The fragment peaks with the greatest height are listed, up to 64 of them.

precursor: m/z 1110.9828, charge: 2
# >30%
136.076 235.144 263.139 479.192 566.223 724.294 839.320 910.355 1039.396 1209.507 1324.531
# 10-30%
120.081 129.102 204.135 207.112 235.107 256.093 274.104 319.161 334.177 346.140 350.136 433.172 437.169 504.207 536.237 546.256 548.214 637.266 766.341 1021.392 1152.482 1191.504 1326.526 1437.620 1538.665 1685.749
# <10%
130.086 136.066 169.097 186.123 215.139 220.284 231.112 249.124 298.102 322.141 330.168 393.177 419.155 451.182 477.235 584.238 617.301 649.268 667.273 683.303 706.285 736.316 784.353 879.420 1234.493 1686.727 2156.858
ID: VYASDFTLN(deam)GIEADSASC(cam)DGK
Posterior probability: 99%
Modifications: deamidation on N9 and carbamidomethylation on C18
Molecular formula: C93H141N23O38S
Calculated mass: 2219.9529 Da
Share of listed intensity explained: 86%
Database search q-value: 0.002
Observed mass: 2219.951 Da
Order taken from the database: V1-Y2, S4-D5, G20-K21
Peak labels: y2 204.135; y3 319.161; y4 479.192; y5 566.223; y6 637.266; y7 724.294; y8 839.320; y9 910.355; y10 1039.396; y11 1152.482; y12 1209.507; y13 1324.531; y14 1437.620; y15 1538.665; b2 263.139; b3 334.177; b5 536.237; b6 683.303; b7 784.353; y1-H2O 129.102; y1-NH3 130.086; y2-H2O 186.123; y5-H2O 548.214; y7-H2O 706.285; y10-H2O 1021.392; y12-H2O 1191.504; b7-H2O 766.341; b8-H2O 879.420; a2 235.144; int. YA-CO 207.112; int. TL 215.139; int. FT-H2O 231.112; int. YA 235.107; int. FT 249.124; int. ASD-H2O 256.093; int. ASD 274.104; int. YAS 322.141; int. TLN(deam) 330.168; int. SDF 350.136; int. YASD 437.169; int. SDFT 451.182; int. DFTL 477.235; immonium F 120.081; immonium Y 136.076

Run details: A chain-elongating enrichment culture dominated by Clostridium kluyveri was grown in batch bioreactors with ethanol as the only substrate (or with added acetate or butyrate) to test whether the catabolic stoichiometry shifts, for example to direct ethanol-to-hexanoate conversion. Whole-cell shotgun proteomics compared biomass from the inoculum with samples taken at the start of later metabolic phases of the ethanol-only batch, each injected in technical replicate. Cell pellets lysed by bead beating in TEAB/NaDOC/B-PER, TCA precipitation, reduction, alkylation, trypsin digestion, HLB SPE; nanoLC C18 (EASY-nLC 1200) with Q Exactive Plus Orbitrap, DDA top 10, label-free quantification. The sample: organism: Clostridium kluyveri-dominated enrichment culture; material: cell pellet; medium: mineral medium. The peptides result from digestion with trypsin. Fragmented by HCD.